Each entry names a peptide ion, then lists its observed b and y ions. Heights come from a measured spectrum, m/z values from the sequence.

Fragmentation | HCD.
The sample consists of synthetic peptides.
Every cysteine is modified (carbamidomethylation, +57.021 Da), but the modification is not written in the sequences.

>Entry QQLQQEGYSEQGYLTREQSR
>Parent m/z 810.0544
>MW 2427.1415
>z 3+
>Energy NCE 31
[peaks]
175.119;57 (y1)
257.124;302 (b2)
370.208;189 (b3)
390.210;59 (y3)
445.246;24 (y7++)
498.267;43 (b4)
519.252;36 (y4)
555.289;74 (y9++)
619.318;167 (y10++)
683.839;89 (y11++)
727.355;309 (y12++)
808.887;142 (y13++)
837.398;999 (y14++)
901.919;746 (y15++)
965.948;738 (y16++)
1029.977;518 (y17++)
1086.519;644 (y18++)

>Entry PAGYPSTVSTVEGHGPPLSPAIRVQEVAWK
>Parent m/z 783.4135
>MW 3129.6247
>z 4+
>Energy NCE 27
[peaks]
147.113;50 (y1)
169.097;135 (b2)
226.119;184 (b3)
333.192;42 (y2)
389.182;344 (b4)
404.229;24 (y3)
486.235;19 (b5)
503.298;18 (y4)
564.326;22 (y15+++)
629.020;14 (y17+++)
648.027;20 (y18+++)
648.875;21 (y11++)
674.314;11 (b7)
691.041;13 (y19+++)
692.331;16 (b14++)
692.391;10 (y12++)
720.841;44 (b15++)
757.746;16 (y21+++)
758.062;8 (b23+++)
760.399;9 (y6)
773.383;15 (b8)
786.757;41 (y22+++)
797.459;26 (y14++)
819.780;16 (y23+++)
845.986;156 (y15++)
853.462;28 (y24+++)
874.496;155 (y16++)
876.785;17 (b26+++)
882.473;54 (y25+++)
909.808;54 (b27+++)
914.824;999 (y26+++)
917.952;10 (b19++)
933.487;53 (b28+++)
943.026;45 (y17++)
969.178;57 (y27+++)
971.536;51 (y18++)
988.186;116 (y28+++)
1011.865;66 (y29+++)
1036.058;47 (y19++)
1060.531;7 (b11)
1085.592;28 (y20++)
1136.116;22 (y21++)
1179.632;55 (y22++)
1189.573;8 (b12)
1229.166;18 (y23++)
1246.595;15 (b13)
1279.690;14 (y24++)
1323.206;14 (y25++)
1371.732;13 (y26++)
1399.727;13 (b28++)

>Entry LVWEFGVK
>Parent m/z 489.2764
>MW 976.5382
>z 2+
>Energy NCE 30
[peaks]
147.113;31 (y1)
213.160;165 (b2)
246.181;13 (y2)
303.203;73 (y3)
383.200;27 (y6++)
399.239;4 (b3)
432.734;12 (y7++)
450.271;217 (y4)
528.282;3 (b4)
579.314;126 (y5)
765.393;999 (y6)
864.461;130 (y7)

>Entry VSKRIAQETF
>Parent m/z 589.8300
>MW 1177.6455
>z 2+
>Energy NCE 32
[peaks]
166.086;733 (y1)
187.108;135 (b2)
267.134;788 (y2)
328.216;30 (b6++)
392.245;105 (b7++)
396.177;33 (y3)
456.767;428 (b8++)
471.304;203 (b4)
496.780;99 (y8++)
507.291;680 (b9++)
524.235;30 (y4)
540.296;222 (y9++)
584.388;154 (b5)
655.425;404 (b6)
783.484;680 (b7)
864.457;143 (y7)
912.526;999 (b8)
992.552;165 (y8)
1013.574;182 (b9)
1079.584;194 (y9)

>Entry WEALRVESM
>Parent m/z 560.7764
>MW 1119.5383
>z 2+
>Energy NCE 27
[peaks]
150.058;118 (y1)
237.090;165 (y2)
316.129;268 (b2)
387.166;79 (b3)
442.735;30 (b7++)
486.251;32 (b8++)
621.302;83 (y5)
656.352;50 (b5)
734.387;185 (y6)
755.420;35 (b6)
805.424;999 (y7)
884.462;166 (b7)
934.466;421 (y8)
971.495;75 (b8)

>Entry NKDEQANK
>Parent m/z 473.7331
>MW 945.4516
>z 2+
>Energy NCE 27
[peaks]
147.113;394 (y1)
243.145;155 (b2)
261.156;187 (y2)
332.193;89 (y3)
358.172;119 (b3)
416.712;420 (y7++)
487.215;70 (b4)
589.294;275 (y5)
615.273;55 (b5)
704.321;999 (y6)
800.353;147 (b7)
832.416;69 (y7)

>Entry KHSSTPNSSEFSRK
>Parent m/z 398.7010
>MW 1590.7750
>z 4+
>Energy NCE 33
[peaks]
147.113;999 (y1)
266.161;229 (b2)
269.161;282 (y4++)
271.140;104 (b5++)
351.177;312 (y9+++)
377.198;152 (y6++)
390.246;854 (y3)
420.714;414 (y7++)
477.736;308 (y8++)
526.262;805 (y9++)
537.314;960 (y4)
541.273;277 (b5)
666.357;505 (y5)
753.389;420 (y6)
840.421;463 (y7)
954.464;306 (y8)

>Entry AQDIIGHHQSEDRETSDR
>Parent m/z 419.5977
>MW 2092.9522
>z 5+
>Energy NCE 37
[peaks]
175.119;999 (y1)
200.103;267 (b2)
315.130;529 (b3)
377.178;142 (y3)
382.188;373 (y6++)
428.214;19 (b4)
439.702;365 (y7++)
453.868;256 (y11+++)
478.226;259 (y4)
499.554;135 (y12+++)
504.223;97 (y8++)
518.561;91 (y13+++)
547.739;409 (y9++)
556.256;71 (y14+++)
607.268;218 (y5)
611.768;594 (y10++)
632.293;13 (y16+++)
680.298;999 (y11++)
748.827;35 (y12++)
763.369;23 (y6)
777.338;106 (y13++)